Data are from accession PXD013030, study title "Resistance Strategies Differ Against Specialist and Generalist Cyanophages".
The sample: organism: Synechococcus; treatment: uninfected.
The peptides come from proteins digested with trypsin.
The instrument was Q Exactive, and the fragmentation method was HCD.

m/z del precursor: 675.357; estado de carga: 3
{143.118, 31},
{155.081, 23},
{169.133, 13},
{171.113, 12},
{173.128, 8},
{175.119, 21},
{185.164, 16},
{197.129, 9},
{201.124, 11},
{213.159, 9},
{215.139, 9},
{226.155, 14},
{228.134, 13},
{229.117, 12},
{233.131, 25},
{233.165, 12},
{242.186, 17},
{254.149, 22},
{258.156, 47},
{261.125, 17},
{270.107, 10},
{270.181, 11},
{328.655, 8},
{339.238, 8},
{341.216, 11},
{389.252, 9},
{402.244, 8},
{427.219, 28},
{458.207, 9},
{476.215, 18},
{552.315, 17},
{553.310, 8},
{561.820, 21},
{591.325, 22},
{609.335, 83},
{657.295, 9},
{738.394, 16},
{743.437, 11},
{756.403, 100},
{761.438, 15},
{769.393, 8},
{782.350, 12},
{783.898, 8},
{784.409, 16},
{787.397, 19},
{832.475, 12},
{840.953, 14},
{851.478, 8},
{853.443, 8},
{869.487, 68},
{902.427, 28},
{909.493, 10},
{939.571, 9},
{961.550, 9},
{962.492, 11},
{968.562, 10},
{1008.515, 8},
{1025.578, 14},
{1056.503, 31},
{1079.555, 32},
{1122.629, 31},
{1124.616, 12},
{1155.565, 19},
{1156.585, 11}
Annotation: 175.12 is y1 | 389.25 is y3 | 552.32 is y4 | 609.34 is y5 | 756.40 is y6 | 869.49 is y7 | 968.56 is y8 | 1025.58 is y9 | 1122.63 is y10 | 561.82 is y10++ | 261.13 is b2 | 476.22 is b4 | 787.40 is b7 | 902.43 is b8 | 1056.50 is b10 | 1155.57 is b11 | 258.16 is y2-H2O | 591.33 is y5-H2O | 738.39 is y6-H2O | 851.48 is y7-H2O | 553.31 is y10-NH3++ | 197.13 is b2-CH4SO | 458.21 is b4-H2O | 657.30 is b6-NH3 | 769.39 is b7-H2O | 233.13 is a2 | 155.08 is int. PG | 185.16 is int. VI-CO | 201.12 is int. LD-CO | 213.16 is int. VI | 215.14 is int. IT | 229.12 is int. LD | 254.15 is int. PGV | 270.11 is int. DPG | 270.18 is int. GVI | 427.22 is int. PTLD
Call: M[Oxidation]ITNPTLDPGVIFGYLTR, probability 99%
Chemical formula: C92H146N22O27S; Monoisotopic mass: 2023.0448 Da; Bond coverage: 12 of 17; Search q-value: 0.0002; Residues the ladder does not order: M1-I2, T3-N4, P5-L7, L16-T17